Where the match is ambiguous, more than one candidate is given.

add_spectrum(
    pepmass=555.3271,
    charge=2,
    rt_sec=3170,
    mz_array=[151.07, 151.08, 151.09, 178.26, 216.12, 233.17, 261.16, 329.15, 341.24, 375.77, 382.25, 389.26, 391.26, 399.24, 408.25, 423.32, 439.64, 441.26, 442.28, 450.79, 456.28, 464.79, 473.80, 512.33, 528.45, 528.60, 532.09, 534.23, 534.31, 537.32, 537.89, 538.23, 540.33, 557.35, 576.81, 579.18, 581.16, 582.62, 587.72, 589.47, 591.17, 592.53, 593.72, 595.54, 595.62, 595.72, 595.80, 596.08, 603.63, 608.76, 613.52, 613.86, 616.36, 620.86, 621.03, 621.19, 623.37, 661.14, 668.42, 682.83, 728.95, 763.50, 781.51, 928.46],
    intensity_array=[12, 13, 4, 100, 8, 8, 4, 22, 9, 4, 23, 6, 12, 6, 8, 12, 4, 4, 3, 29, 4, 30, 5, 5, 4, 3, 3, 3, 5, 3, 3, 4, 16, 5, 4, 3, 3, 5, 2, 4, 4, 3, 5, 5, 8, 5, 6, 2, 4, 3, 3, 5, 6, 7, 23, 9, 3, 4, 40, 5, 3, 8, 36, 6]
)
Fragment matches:
- 329.15: y2 +FY
- 441.26: b4
- 540.33: b5 +V
- 668.42: b6 +K
- 781.51: b7 +L
- 391.26: b7^2
- 464.79: b8^2 +F
- 763.50: b7-H2O
- 382.25: b7-H2O^2
- 456.28: b8-NH3^2
- 512.33: a5
- 389.26: int. KLF
Best candidate: GRLNVKLFY
Assignment confidence: fairly high
Other candidates: GNRLKVLFY (very low)
Formula: C53H84N14O12
Mass error: +0.3 ppm
Backbone bonds with an ion: 5 of 8
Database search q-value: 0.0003
Source protein: Tandem C2 domains nuclear protein (TC2N, Q8N9U0)
Organism: Homo sapiens
Residues the ladder does not order: G1-N4

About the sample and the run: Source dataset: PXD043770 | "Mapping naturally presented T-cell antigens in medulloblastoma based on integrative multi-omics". Organism: Homo sapiens. Sample details: material: brain tumor tissue; clinical group: medulloblastoma; extract: HLA class I immunoprecipitation (W6/32). The peptides were analyzed without enzymatic digestion. Recorded with CID fragmentation (instrument: Orbitrap Fusion Lumos).